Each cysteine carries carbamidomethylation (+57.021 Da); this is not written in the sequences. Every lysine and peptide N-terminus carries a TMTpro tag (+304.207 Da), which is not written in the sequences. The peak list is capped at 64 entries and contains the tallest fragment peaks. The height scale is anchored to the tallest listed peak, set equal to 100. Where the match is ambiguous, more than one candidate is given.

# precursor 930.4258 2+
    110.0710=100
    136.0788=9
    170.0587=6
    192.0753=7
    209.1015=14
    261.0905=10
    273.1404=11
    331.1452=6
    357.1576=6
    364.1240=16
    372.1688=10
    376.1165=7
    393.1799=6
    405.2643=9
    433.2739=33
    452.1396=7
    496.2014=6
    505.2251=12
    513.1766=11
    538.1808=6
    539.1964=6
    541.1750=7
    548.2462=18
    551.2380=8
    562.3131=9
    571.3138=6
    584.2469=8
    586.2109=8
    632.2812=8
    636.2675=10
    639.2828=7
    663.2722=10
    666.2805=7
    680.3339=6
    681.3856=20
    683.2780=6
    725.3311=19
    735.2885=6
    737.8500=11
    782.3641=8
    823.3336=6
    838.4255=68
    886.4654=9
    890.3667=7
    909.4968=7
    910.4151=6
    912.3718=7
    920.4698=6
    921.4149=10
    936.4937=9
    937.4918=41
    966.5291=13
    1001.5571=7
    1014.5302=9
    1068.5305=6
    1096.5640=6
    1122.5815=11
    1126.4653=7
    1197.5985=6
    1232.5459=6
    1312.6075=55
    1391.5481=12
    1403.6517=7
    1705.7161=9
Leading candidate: QEFEVMEDHAGTY, 99%
PTMs: only the fixed ones; Chemical formula: C75[13C]7H119N17[15N]2O28S; Theoretical neutral mass: 1858.8368 Da; Error: +0.1 ppm; Intensity explained: 58%; Protein's organism: Homo sapiens; Neutral mass: 1858.837 Da
Peak annotations:
imm(H)	110.07
int HA	209.10
int ME	261.09
int MED	376.12
y4-18	393.18
b1	433.27
int EFEV	505.23
int MEDH	513.18
y5	548.25
b2	562.31
y6	663.27
a3	681.39
b9^2	725.33
b4	838.43
a5	909.50
b5-17	920.47
precursor-18^2	921.41
b5	937.49
b6	1068.53
b7	1197.60
b8	1312.61

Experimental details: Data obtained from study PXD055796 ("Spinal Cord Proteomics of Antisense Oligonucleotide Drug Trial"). This sample is of Homo sapiens origin. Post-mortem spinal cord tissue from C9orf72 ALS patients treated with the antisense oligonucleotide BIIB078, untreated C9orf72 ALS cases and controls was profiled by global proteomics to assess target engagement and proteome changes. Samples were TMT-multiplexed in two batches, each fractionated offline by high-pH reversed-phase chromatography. Experimental condition: run type: fraction series; material: spinal cord tissue; extract: high-pH reversed-phase peptide fraction; fraction: 25. Cleavage enzyme: trypsin. The spectra come from Orbitrap Astral, and fragmentation was by HCD.